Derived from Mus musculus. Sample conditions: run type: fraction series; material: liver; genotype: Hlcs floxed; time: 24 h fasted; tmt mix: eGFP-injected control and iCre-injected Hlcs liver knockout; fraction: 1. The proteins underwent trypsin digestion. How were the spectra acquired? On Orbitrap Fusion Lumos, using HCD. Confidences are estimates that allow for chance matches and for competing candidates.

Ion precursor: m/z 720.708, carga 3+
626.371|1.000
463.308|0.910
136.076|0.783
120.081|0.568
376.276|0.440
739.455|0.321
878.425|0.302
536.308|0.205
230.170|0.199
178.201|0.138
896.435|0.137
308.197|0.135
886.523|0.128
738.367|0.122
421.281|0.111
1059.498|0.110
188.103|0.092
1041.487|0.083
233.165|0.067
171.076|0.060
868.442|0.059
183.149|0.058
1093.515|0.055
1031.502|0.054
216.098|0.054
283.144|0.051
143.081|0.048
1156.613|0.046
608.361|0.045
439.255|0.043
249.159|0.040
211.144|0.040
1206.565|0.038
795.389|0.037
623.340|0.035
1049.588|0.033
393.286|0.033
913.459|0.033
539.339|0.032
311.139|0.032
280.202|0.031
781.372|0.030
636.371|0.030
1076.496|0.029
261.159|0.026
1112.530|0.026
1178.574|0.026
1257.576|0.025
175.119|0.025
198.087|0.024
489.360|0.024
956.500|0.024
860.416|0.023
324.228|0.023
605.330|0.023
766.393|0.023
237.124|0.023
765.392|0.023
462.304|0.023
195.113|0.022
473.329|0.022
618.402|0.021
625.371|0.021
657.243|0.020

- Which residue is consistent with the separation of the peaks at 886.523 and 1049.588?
  A residue mass of 163.063, that of tyrosine (Y), matches the observed gap of 163.065.

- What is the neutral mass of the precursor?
  2159.102 Da, i.e. (m/z − 1.00728) × 3.

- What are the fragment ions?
  376.276: y1 | 463.308: y2 | 626.371: y3 | 739.455: y4 | 886.523: y5 | 1049.588: y6 | 216.098: b2 | 636.371: b6 | 608.361: y3-18 | 198.087: b2-18 | 1093.515: b11-18 | 188.103: a2 | 183.149: internal PI-28 | 195.113: internal PP | 211.144: internal PI | 233.165: internal FL-28 | 261.159: internal FL | 283.144: internal YF-28 | 308.197: internal PPI | 311.139: internal YF | 324.228: internal PIL | 421.281: internal PPIL | 439.255: internal PILD | 536.308: internal PPILD | 623.340: internal PPILDS | 120.081: Imm-F | 136.076: Imm-Y | 230.170: tag ion

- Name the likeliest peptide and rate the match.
  NTPPILDSDGTYFLYSK(tmt)
Chance of being right: 99%

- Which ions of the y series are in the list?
  y1, y2, y3, y4, y5 and y6.

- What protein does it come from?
  Ig gamma-3 chain C region (P03987), residues 275 to 291; it is shared, with other genes numbering 1.

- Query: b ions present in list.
  b2 and b6.

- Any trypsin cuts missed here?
  Missed sites: 0.